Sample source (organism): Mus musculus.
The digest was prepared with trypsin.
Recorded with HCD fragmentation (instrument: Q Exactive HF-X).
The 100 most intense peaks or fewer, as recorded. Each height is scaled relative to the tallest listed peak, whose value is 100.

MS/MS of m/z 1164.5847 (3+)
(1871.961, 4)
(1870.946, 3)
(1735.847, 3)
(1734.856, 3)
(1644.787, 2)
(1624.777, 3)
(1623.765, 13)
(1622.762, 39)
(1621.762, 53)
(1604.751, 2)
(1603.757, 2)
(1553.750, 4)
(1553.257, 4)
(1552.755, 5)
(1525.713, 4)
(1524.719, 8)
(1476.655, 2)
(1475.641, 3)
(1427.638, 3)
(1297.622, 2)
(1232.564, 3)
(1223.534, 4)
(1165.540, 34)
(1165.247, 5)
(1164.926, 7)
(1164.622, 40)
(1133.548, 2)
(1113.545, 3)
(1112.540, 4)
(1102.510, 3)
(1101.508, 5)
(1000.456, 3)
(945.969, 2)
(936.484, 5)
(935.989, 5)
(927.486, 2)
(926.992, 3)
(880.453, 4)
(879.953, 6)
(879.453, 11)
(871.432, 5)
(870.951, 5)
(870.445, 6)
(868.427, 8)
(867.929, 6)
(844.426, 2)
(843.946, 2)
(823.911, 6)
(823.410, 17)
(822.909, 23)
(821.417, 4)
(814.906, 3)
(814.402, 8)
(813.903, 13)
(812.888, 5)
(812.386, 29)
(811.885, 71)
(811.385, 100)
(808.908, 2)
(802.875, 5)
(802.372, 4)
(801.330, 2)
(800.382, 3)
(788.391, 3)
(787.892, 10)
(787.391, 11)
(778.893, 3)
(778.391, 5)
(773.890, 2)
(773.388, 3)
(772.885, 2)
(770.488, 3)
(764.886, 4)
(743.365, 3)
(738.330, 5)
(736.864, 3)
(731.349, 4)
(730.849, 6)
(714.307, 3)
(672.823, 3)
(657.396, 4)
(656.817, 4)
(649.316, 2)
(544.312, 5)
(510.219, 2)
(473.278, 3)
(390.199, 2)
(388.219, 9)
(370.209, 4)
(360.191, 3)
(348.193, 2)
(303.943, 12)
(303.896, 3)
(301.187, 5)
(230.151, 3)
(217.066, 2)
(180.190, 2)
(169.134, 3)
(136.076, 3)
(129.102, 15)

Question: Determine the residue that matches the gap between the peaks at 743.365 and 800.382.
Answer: Difference 57.017, in line with glycine (G) (residue mass 57.021).

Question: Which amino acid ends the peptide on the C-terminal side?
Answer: Lysine (K)

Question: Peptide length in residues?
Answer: The peptide has 33 residues.

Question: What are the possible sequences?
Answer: ATKSPEEGAETPVYLALLPPDAEGPHGQFVQDK (confidence 99%)

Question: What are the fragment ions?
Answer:
  129.102 y_1-H2O
  136.076 imm Y
  230.151 internal-TK
  301.187 b_3
  348.193 internal-YLA
  360.191 internal-PVY
  370.209 b_4-H2O
  388.219 b_4
  390.199 y_3
  473.278 internal-PVYL
  510.219 internal-PPDAE
  544.312 internal-PVYLA
  649.316 b_13++
  656.817 y_12++
  657.396 internal-PVYLAL
  730.849 b_14++
  731.349 b_14++ iso1
  743.365 b_7
  778.391 b_15-H2O++
  778.893 b_15-H2O++ iso1
  787.391 b_15++
  787.892 b_15++ iso1
  788.391 b_15++ iso2
  800.382 b_8
  802.372 y_15-H2O++
  802.875 y_15-NH3++
  811.385 y_15++
  811.885 y_15++ iso1
  812.386 y_15++ iso2
  812.888 y_15++ iso3
  813.903 b_16-H2O++
  814.402 b_16-H2O++ iso1
  814.906 b_16-H2O++ iso2
  821.417 y_7
  822.909 b_16++
  823.410 b_16++ iso1
  823.911 b_16++ iso2
  867.929 y_16++
  868.427 y_16++ iso1
  870.445 b_17-H2O++
  870.951 b_17-H2O++ iso1
  879.453 b_17++
  879.953 b_17++ iso1
  880.453 b_17++ iso2
  926.992 b_18-H2O++
  927.486 b_18-H2O++ iso1
  935.989 b_18++
  936.484 b_18++ iso1
  1000.456 b_10
  1101.508 b_11
  1102.510 b_11 iso1
  1112.540 y_10
  1113.545 y_10 iso1
  1297.622 b_13
  1427.638 y_13
  1524.719 y_14
  1525.713 y_14 iso1
  1552.755 y_29++
  1553.257 y_29++ iso1
  1553.750 y_29++ iso2
  1603.757 y_15-H2O
  1604.751 y_15-H2O iso1
  1621.762 y_15
  1622.762 y_15 iso1
  1623.765 y_15 iso2
  1624.777 y_15 iso3
  1734.856 y_16
  1735.847 y_16 iso1